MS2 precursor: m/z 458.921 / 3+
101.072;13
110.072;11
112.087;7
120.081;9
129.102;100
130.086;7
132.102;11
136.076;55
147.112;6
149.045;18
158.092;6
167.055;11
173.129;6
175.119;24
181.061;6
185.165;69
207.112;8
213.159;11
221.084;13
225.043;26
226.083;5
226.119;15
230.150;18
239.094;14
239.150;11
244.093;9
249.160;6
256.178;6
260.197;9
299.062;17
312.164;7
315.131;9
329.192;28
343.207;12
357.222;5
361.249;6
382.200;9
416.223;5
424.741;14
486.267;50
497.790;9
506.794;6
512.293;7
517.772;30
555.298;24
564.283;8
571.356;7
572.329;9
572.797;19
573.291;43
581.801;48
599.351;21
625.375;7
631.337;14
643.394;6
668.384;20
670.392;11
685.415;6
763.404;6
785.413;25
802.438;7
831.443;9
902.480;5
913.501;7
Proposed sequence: LVQDAYLSRPGR
Confidence: 99%
Next best: none found
Modified residues: none
Molecular formula: C60H99N19O18
Theoretical neutral mass: 1373.7415 Da
Bonds covered: 8 of 11
Protein: Plexin-A1 (PLXNA1, Q9UIW2)
Position in protein: 311-322
Taxon: Homo sapiens
Identified fragments: 101.072 is immonium Q, 112.087 is immonium R-NH3, 136.076 is immonium Y, 158.092 is y1-NH3, 175.119 is y1, 185.165 is a2, 213.159 is b2, 244.093 is internal-QD, 312.164 is y3-NH3, 315.131 is internal-QDA, 329.192 is y3, 343.207 is y6++, 357.222 is internal-LSR, 416.223 is y7-NH3++, 424.741 is y7++, 517.772 is y9++, 555.298 is y5-NH3, 572.329 is y5, 572.797 is y10-H2O++, 573.291 is y10-NH3++, 581.801 is y10++, 631.337 is y11++, 668.384 is y6-NH3, 685.415 is y6, 785.413 is b7-H2O, 831.443 is y7-NH3, 902.480 is y8-NH3

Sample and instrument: The sample was obtained from Homo sapiens. Recorded for this sample: material: primary fibroblasts; treatment: interleukin 1-beta; extract: cytoplasmic fraction; method: Q Exactive, data-dependent, label-free. Proteins were subjected to digestion with trypsin. Fragmentation was carried out by HCD.